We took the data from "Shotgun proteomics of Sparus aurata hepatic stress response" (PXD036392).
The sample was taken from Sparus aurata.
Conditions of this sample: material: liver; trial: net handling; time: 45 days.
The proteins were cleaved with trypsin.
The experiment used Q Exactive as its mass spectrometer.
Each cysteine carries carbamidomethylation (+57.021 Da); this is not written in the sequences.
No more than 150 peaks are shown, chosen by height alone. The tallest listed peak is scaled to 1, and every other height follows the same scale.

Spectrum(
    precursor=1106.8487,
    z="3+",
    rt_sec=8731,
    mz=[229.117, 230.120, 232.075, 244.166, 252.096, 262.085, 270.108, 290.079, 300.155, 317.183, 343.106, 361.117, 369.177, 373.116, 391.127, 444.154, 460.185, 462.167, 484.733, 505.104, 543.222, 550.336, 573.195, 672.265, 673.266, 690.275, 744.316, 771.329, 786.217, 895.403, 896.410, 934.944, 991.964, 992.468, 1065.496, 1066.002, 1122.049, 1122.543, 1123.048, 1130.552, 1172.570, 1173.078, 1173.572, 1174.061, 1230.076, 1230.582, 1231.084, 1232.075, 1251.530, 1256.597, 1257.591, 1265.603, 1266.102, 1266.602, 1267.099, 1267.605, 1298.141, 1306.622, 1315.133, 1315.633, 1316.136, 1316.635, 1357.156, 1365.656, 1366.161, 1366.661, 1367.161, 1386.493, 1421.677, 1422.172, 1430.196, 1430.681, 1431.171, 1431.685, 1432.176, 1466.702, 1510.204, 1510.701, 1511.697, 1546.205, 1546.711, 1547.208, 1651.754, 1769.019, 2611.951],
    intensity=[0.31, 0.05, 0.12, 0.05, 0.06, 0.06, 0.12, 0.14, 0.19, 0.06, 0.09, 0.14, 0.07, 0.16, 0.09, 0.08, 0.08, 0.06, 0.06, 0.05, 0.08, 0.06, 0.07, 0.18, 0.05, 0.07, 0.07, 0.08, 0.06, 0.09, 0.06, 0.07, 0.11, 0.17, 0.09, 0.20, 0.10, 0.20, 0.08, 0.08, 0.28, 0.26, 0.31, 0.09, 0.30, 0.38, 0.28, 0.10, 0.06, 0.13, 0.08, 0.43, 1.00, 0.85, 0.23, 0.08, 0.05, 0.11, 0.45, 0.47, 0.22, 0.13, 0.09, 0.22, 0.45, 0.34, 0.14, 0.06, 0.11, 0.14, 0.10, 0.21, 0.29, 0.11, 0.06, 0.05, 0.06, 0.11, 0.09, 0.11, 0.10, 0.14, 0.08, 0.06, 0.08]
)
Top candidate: VEACETVADTLFNTVWTLGCRPYMNSQR [high]
Formula: C142H220N40O46S3
Monoisotopic mass: 3317.5268 Da
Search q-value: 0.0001
Source protein: Group XIIB secretory phospholipase A2-like protein (PLA2G12B, A0A671TP37)
Location: 173-200
Protein's organism: Sparus aurata
Precursor neutral mass: 3317.524 Da
Peaks accounted for:
229.12 → b2
230.12 → b2 M+1
232.08 → int AC
262.09 → int CE-CO
290.08 → int CE
300.16 → b3
343.11 → int EAC-H2O
361.12 → int EAC
373.12 → int CET-H2O
391.13 → int CET
460.19 → b4
462.17 → int ACET
672.27 → b6-H2O
673.27 → b6-H2O M+1
690.28 → b6
771.33 → b7-H2O
895.40 → y7
896.41 → y7 M+1
934.94 → y15^2
991.96 → y16^2
992.47 → y16^2 M+1
1065.50 → y17^2
1066.00 → y17^2 M+1
1122.05 → y18^2
1122.54 → y18^2 M+1
1123.05 → y18^2 M+2
1172.57 → y19^2
1173.08 → y19^2 M+1
1173.57 → y19^2 M+2
1230.08 → y20^2
1230.58 → y20^2 M+1
1231.08 → y20^2 M+2
1251.53 → y10-NH3
1256.60 → y21-H2O^2
1265.60 → y21^2
1266.10 → y21^2 M+1
1266.60 → y21^2 M+2
1267.10 → y21^2 M+3
1306.62 → y22-NH3^2
1315.13 → y22^2
1315.63 → y22^2 M+1
1316.14 → y22^2 M+2
1316.64 → y22^2 M+3
1357.16 → y23-NH3^2
1365.66 → y23^2
1366.16 → y23^2 M+1
1366.66 → y23^2 M+2
1367.16 → y23^2 M+3
1421.68 → y24-NH3^2
1422.17 → y24-NH3^2 M+1
1430.20 → y24^2
1510.20 → y25^2
1510.70 → y25^2 M+1
1651.75 → y13-NH3